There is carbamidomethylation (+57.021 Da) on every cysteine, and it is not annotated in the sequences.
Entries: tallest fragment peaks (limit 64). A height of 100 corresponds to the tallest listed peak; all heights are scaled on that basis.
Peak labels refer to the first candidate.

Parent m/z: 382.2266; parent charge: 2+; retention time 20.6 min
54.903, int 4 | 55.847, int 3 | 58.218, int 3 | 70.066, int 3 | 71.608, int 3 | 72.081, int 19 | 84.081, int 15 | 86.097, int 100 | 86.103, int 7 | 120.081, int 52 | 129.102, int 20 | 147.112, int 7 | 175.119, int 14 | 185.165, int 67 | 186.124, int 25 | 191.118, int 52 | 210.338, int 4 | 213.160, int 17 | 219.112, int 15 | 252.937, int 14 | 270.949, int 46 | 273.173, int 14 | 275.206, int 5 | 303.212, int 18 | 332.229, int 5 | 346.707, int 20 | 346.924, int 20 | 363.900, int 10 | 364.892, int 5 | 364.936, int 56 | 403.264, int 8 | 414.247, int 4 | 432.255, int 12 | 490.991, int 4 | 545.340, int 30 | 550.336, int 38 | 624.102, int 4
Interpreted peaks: y1 +R (175.119); y4 +GLS (432.255); y5 +L (545.340); y5^2 (273.173); b2 +FA (219.112); y4-H2O (414.247); a2 (191.118); imm. L/I (86.097); imm. F (120.081)
Top hit: FALGLSR
Chance of being right: 0.80
Other possibilities: another sequence or form - 0.20

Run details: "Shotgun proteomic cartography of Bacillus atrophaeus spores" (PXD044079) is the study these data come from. Sample species: Bacillus atrophaeus ATCC 9372. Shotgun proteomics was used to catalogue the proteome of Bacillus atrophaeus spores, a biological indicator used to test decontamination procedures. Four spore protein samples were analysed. The sample: strain: ATCC 9372; material: spores; extract: SDS-PAGE single band, trypsin digest. Digest: trypsin. The peptides were measured on Q Exactive HF.